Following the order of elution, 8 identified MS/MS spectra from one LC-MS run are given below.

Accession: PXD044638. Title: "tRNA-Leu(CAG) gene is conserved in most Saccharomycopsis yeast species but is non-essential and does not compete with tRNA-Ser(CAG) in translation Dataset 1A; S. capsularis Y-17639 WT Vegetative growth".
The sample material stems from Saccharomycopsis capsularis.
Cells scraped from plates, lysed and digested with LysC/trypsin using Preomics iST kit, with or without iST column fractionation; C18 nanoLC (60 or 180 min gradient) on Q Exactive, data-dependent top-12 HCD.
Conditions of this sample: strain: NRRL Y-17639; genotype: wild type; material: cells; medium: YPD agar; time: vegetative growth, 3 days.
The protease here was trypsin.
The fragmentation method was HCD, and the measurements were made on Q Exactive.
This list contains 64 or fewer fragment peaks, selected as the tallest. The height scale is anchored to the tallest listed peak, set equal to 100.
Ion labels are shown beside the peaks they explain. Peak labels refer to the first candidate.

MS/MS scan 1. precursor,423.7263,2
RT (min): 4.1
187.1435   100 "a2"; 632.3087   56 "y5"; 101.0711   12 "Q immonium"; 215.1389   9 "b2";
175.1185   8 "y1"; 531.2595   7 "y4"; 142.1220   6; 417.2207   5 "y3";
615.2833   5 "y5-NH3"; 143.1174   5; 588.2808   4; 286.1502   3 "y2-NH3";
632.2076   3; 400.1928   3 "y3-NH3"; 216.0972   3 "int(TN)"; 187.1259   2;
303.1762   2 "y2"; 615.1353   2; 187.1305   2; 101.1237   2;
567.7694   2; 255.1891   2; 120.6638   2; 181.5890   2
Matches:
#1 TITNNQR: 99%

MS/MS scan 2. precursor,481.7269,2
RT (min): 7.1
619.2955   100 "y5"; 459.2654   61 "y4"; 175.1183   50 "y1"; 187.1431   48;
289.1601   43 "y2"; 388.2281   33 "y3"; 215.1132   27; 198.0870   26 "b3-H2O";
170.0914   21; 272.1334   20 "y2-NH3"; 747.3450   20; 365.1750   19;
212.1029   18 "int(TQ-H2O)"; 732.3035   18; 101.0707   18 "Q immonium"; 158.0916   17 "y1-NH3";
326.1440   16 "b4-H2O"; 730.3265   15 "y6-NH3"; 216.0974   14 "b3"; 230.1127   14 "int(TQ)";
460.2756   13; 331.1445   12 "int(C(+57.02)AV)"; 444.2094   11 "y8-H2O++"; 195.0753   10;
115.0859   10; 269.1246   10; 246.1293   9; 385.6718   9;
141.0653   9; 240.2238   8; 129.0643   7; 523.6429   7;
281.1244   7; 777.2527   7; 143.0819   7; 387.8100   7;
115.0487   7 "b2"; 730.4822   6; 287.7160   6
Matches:
#1 GGTQC(+57.02)AVNR: 99%

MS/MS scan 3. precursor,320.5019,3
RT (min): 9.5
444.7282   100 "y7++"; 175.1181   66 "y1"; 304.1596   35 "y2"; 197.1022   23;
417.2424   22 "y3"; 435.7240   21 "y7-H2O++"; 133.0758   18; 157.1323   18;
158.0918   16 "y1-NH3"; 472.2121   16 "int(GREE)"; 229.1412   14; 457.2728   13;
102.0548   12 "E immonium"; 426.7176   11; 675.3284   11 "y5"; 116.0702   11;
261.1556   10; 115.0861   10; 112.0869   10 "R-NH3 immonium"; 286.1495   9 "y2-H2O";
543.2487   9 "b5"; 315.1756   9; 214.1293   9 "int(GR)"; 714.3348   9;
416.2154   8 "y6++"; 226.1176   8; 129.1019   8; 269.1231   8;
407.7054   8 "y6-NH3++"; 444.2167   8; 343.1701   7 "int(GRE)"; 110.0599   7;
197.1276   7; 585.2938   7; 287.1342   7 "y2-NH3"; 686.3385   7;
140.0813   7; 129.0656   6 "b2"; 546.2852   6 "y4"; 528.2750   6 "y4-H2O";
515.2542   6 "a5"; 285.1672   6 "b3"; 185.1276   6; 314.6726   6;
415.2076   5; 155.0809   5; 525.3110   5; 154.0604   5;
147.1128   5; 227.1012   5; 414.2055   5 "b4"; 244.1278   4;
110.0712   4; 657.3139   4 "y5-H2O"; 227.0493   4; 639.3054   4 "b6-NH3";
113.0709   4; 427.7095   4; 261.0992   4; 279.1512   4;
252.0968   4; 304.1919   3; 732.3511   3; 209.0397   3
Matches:
#1 AGREELER: 99%

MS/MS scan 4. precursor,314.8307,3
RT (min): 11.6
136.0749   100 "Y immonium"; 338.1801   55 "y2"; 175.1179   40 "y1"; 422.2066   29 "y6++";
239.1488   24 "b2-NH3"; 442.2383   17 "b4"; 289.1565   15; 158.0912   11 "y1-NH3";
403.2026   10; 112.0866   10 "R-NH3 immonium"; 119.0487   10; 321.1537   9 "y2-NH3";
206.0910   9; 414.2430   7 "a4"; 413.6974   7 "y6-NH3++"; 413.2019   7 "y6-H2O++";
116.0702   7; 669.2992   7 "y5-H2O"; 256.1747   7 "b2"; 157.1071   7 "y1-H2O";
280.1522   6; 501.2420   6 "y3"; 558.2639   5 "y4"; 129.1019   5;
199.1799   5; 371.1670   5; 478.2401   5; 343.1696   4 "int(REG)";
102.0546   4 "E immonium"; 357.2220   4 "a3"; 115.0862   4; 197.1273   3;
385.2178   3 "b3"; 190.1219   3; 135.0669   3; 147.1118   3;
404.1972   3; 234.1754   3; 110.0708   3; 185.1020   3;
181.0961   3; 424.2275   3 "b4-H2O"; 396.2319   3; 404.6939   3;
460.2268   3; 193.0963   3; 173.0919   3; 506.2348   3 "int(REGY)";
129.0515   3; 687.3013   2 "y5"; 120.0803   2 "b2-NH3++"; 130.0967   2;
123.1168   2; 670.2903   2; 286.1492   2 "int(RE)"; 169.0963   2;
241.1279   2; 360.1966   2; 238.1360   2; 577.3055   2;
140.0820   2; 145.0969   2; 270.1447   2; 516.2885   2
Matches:
#1 VREGYYR: 99%

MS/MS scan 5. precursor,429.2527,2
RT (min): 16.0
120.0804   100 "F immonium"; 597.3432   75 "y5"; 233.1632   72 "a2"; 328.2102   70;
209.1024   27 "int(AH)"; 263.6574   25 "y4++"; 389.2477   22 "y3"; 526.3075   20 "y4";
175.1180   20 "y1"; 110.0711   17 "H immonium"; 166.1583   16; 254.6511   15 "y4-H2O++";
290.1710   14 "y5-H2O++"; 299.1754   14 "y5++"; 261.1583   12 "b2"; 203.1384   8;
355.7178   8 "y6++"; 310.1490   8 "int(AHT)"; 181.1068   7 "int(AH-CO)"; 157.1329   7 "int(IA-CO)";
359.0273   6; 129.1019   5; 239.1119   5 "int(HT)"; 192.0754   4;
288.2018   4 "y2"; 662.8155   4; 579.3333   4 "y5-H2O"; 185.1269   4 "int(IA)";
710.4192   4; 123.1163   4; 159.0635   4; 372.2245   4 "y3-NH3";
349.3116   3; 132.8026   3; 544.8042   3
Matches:
#1 FIAHTIR: 99%

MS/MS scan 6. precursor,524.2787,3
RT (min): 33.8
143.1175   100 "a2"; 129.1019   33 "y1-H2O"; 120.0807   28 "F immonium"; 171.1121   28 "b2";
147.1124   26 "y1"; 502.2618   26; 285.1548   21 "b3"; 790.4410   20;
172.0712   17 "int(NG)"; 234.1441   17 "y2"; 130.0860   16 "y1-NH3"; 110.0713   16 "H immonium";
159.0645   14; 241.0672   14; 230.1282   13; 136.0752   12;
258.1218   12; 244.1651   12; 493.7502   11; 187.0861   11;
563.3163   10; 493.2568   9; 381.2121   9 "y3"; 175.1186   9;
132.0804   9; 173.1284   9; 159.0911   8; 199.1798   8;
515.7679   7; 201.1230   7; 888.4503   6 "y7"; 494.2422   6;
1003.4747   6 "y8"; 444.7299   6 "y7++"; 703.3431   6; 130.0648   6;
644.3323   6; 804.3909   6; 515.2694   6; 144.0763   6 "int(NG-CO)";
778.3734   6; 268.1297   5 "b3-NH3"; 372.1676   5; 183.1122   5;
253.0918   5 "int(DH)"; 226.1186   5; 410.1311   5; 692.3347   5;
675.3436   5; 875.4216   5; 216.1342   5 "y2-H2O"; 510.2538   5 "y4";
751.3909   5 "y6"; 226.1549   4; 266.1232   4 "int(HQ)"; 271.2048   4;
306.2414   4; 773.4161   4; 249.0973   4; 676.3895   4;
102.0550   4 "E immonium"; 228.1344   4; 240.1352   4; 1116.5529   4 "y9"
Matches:
#1 AVNGLLDHQIEFSK: 99%

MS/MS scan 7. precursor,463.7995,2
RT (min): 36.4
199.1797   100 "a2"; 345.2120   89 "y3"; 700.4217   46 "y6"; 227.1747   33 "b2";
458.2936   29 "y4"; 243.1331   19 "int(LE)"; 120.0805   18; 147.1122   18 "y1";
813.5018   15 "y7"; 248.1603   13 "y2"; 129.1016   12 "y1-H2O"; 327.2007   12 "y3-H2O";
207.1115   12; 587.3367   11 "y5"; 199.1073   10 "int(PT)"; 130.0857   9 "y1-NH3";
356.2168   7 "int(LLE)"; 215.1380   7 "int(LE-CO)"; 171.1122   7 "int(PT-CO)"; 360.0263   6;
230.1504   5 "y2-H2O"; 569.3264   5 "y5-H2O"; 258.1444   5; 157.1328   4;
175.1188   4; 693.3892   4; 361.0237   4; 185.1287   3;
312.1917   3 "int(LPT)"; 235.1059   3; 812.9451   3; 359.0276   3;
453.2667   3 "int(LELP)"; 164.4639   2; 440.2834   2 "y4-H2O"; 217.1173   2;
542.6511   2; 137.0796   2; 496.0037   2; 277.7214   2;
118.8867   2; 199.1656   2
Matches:
#1 ILLELPTK: 99%

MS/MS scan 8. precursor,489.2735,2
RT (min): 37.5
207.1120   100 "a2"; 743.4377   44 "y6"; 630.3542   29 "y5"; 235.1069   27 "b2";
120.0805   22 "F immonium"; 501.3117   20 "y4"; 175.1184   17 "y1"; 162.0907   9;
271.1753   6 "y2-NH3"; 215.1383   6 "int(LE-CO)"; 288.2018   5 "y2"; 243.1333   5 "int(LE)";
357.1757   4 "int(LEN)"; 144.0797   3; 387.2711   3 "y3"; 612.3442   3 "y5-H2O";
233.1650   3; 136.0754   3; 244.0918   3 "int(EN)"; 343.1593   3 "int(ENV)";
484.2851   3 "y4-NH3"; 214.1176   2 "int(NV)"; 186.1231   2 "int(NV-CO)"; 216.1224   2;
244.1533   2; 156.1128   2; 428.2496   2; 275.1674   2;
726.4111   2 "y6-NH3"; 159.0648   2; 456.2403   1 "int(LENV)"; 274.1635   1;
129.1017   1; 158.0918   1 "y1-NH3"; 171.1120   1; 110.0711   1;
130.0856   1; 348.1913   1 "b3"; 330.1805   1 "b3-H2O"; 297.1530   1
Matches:
#1 SFLENVIR: 99%